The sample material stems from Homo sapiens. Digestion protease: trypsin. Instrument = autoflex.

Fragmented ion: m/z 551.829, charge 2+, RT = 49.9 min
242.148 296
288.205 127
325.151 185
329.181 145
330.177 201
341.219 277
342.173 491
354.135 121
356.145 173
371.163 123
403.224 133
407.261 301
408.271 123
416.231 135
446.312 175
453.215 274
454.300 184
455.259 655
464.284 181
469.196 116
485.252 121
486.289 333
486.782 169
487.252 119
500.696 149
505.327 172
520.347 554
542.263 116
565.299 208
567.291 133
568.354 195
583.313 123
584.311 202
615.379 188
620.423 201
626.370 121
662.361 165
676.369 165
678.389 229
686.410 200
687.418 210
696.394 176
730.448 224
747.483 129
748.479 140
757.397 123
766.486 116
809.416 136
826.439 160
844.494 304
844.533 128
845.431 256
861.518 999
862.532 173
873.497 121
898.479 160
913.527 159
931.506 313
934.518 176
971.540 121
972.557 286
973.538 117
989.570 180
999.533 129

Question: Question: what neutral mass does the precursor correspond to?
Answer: 1101.643 Da, the result of (m/z minus 1.00728) times 2.

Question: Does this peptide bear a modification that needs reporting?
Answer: Nope.

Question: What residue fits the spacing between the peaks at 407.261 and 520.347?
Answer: The gap amounts to 113.086; the matching residue is leucine or isoleucine (L/I) at residue mass 113.084.

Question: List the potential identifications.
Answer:
  LQNQVLLFK (secure)

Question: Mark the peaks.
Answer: y3 407.261 | y4 520.347 | y6 747.483 | y7 861.518 | y8 989.570 | b2 242.148 | b5 583.313 | b6 696.394 | y6-NH3 730.448 | y7-NH3 844.494 | y8-NH3 972.557 | y8-NH3²⁺ 486.782 | b5-H2O 565.299 | b6-H2O 678.389 | internal-NQV 342.173 | internal-QNQ 371.163 | internal-QVLL 454.300 | internal-NQVL 455.259

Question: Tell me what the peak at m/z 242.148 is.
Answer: That's b2 at m/z 242.148, in other words the first 2 residues (LQ), charge 1+.